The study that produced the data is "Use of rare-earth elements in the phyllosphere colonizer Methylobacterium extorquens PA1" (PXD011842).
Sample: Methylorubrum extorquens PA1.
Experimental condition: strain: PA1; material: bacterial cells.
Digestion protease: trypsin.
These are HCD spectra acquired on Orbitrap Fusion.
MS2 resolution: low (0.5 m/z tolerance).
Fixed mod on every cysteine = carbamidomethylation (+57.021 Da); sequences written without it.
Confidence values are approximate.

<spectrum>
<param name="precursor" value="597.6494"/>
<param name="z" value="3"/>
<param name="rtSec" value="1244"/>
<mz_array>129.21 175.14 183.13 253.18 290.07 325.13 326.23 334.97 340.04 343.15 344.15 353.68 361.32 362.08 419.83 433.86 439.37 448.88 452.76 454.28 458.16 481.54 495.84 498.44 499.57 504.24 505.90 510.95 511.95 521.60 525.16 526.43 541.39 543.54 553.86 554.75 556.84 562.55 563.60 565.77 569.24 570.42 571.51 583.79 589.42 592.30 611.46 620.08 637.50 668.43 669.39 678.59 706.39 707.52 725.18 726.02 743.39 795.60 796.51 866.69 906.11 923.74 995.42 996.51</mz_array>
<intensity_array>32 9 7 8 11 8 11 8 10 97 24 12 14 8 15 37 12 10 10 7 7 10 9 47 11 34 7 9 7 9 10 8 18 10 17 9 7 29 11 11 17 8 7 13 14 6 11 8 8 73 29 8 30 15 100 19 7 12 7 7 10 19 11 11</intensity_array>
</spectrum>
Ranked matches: {"LRDAIHCEKPIDPAR": 0.99}
Theoretical neutral mass: 1789.9257 Da | Precursor mass error: +0.4 ppm | Matched intensity: 49% | Source protein: Response regulator (BK022_14300, A0A1S1P890) | Residues: 100-114 | Organism: Methylorubrum extorquens | Observed mass: 1789.926 Da
Fragment assignments: 175.14 y1, 343.15 y3, 458.16 y4, 334.97 y6²⁺, 543.54 y9²⁺, 569.24 b5, 706.39 b6, 353.68 b6²⁺, 433.86 b7²⁺, 995.42 b8, 498.44 b8²⁺, 562.55 b9²⁺, 725.18 b12²⁺, 325.13 y3-H2O, 454.28 y8-H2O²⁺, 253.18 b2-NH3, 668.43 y6 or y11²⁺, 570.42 b5 M+1, 707.52 b6 M+1